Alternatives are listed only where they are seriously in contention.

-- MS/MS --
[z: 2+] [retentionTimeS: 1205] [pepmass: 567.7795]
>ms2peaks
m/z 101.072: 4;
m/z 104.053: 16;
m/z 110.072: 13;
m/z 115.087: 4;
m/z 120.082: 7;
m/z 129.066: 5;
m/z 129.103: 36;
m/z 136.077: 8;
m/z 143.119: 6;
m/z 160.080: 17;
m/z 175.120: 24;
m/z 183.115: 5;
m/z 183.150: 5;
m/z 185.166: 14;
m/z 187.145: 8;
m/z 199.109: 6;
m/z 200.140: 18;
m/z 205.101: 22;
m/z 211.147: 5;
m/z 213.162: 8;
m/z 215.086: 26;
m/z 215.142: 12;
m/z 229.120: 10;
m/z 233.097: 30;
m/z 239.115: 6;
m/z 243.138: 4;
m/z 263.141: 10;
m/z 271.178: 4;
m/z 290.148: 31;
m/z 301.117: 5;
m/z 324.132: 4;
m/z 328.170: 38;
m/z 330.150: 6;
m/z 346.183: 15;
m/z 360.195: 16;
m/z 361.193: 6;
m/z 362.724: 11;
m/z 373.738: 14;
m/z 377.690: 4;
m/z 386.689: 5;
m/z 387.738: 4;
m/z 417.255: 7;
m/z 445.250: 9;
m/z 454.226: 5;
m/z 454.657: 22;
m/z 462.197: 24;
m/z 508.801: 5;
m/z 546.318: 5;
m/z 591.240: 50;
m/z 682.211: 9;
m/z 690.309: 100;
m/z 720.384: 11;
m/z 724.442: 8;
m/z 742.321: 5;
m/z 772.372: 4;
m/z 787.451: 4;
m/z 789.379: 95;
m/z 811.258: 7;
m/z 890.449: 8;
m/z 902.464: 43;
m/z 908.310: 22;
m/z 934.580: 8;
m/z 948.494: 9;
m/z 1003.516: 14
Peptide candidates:
* MTIVVEGDDR [0.99]
Molecular formula: C46H79N13O18S | Calculated mass: 1133.5387 Da | Precursor mass error: +5.1 ppm | Explained intensity: 61% | Bond coverage: 8 of 9 | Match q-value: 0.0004 | Observed mass: 1133.544 Da | Order taken from the database: G7-D8
Ions assigned: 104.053: immonium M, 175.120: y1, 185.166: IV-CO internal, 187.145: TI-CO internal, 205.101: a2, 213.162: IV internal, 215.086: b2-H2O, 215.142: TI internal, 229.120: VE internal, 233.097: b2, 290.148: y2, 328.170: b3-H2O, 346.183: b3, 417.255: a4, 445.250: b4, 462.197: y4, 591.240: y5, 690.309: y6, 789.379: y7, 902.464: y8, 1003.516: y9

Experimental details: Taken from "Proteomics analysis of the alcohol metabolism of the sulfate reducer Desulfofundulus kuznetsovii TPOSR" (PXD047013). Organism of origin: Desulfofundulus sp. TPOSR. The sample: strain: TPOSR (DSM 110707); genome: GCF_011393055.1; material: cells; treatment: methanol (20 mM) as electron donor; time: mid-exponential phase. Digestion enzyme: trypsin. Peptides were fragmented with HCD and the spectra were recorded on Orbitrap Exploris 480.